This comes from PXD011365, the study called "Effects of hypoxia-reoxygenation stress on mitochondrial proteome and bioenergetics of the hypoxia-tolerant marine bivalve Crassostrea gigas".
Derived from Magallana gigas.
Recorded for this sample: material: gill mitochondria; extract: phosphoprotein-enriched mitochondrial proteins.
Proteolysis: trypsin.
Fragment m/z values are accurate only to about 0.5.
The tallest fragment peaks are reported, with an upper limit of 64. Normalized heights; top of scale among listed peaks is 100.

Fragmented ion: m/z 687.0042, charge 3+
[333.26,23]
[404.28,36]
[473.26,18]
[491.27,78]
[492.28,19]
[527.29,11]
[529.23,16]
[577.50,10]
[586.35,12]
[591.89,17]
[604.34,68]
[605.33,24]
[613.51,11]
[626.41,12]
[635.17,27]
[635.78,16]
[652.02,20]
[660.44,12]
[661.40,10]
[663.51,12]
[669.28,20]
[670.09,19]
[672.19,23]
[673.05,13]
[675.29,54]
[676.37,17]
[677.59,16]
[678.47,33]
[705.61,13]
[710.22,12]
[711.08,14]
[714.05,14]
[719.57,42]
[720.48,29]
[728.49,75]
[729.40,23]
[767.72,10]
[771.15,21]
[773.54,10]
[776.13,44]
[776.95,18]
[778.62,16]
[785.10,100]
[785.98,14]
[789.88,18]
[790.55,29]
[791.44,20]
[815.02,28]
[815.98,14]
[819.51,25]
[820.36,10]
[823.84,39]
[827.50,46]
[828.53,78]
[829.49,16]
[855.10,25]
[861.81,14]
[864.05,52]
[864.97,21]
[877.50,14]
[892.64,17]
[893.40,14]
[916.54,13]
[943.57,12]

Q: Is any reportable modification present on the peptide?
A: No, nothing to report.

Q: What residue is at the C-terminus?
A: That is arginine (R).

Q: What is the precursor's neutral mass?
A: Multiplying (m/z − 1.00728) by 3 gives a neutral mass of 2057.991 Da.

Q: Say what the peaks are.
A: 333.26: y3 +GTR | 404.28: y4 +A | 491.27: y5 +S | 604.34: y6 +I | 790.55: y7 +W | 877.50: y8 +S | 527.29: b10^2 | 591.89: b11^2 +E | 728.49: b13^2 +SW | 785.10: b14^2 +I | 828.53: b15^2 +S | 864.05: b16^2 +A | 892.64: b17^2 +G | 473.26: y5-18 | 586.35: y6-18 | 719.57: b13-18^2 | 776.13: b14-18^2 | 819.51: y15^2 or b15-18^2 | 492.28: y5 13C | 605.33: y6 13C

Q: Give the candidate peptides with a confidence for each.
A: GVHQALNAFDESWISAGTR (prob. 99%)

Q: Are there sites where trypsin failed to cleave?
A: None.

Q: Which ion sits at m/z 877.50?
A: The ion observed at m/z 877.50 is y8. It represents the last 8 residues (SWISAGTR), charge 1+.